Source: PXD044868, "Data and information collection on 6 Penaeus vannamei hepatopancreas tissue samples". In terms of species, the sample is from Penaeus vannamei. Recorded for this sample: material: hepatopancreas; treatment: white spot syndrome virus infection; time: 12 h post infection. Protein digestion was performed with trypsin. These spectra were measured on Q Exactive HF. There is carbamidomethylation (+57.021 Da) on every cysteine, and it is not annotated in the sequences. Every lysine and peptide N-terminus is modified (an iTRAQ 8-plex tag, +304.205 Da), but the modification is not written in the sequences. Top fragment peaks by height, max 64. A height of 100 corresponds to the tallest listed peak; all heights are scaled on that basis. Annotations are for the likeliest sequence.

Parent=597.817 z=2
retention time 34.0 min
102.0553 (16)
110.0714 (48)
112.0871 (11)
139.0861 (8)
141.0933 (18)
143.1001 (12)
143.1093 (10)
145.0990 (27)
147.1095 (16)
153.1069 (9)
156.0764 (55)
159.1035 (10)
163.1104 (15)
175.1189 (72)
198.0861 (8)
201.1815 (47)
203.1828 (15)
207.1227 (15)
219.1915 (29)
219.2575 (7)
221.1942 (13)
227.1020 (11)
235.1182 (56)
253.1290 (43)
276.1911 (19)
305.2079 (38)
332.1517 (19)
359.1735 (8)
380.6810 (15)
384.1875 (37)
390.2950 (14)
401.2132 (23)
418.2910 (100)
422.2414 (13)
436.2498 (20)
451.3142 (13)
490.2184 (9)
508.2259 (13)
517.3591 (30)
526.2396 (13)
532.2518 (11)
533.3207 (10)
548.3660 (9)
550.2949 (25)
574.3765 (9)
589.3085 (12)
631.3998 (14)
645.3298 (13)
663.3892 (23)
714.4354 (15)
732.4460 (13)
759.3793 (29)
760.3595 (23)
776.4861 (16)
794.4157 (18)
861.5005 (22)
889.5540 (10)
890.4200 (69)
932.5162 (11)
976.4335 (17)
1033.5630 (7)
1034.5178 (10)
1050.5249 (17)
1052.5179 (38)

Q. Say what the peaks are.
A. 102.06 = imm. E, 112.09 = imm. R-NH3, 175.12 = y1, 359.17 = int NIM, 384.19 = y3-NH3, 401.21 = y3, 436.25 = b1, 532.25 = y4, 550.29 = b2, 589.31 = precursor-NH3^2, 645.33 = y5, 663.39 = b3, 759.38 = y6, 794.42 = b4

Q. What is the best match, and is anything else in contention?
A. MNIMPER [95%]

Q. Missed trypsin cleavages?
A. Zero.